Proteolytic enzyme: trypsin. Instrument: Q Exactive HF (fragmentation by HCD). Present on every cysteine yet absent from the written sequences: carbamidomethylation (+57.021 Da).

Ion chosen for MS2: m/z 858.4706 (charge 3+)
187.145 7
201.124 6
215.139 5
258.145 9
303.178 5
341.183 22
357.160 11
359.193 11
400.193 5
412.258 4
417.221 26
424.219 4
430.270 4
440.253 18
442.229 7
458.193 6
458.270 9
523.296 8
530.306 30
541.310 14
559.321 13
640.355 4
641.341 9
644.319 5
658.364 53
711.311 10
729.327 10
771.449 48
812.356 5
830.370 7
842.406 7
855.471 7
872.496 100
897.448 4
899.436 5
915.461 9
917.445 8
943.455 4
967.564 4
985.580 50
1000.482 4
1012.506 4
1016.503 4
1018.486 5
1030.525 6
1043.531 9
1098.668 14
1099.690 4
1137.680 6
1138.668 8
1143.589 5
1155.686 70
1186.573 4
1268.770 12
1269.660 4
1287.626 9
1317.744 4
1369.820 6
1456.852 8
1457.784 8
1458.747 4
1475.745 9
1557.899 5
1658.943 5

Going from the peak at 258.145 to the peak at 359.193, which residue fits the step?
Observed difference: 101.048. Matching residue: threonine (T). Residue mass: 101.048.

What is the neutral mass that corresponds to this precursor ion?
Computed: 2572.390 Da. Method: (m/z − 1.00728) × 3.

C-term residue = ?
Residue: arginine (R).

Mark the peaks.
872.50: y7 | 1155.69: y10 | 658.36: y5 | 985.58: y8 | 771.45: y6 | 530.31: y4 | 417.22: y3 | 341.18: b4-H2O | 440.25: b5-H2O | 1098.67: y9 | 1268.77: y11 | 359.19: b4 | 357.16: int(PMQ) | 258.15: b3 | 1475.75: b15 | 1287.63: b13-H2O | 641.34: y5-NH3 | 915.46: b9 | 1456.85: y13 | 1138.67: y10-NH3 | 855.47: y7-NH3 | 187.15: int(TI-CO) | 1137.68: y10-H2O | 1369.82: y12 | 201.12: int(VT) | 400.19: y3-NH3 | 215.14: int(TI) | 1557.90: y14 | 303.18: y2 | 1658.94: y15 | 1016.50: b10 | 897.45: b9-H2O | 1186.57: b12-H2O | 967.56: y8-H2O

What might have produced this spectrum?
TGVTVTPMQTTSTIGLLTLQLNQR (99%)

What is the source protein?
Porin (PBR_0518, D8DYZ0), residues 537 to 560.

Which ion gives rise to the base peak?
The signal at m/z 872.496 is annotated y7: the last 7 residues (TLQLNQR), charge 1+.

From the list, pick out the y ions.
y2, y3, y4, y5, y6, y7, y8, y9, y10, y11, y12, y13, y14 and y15.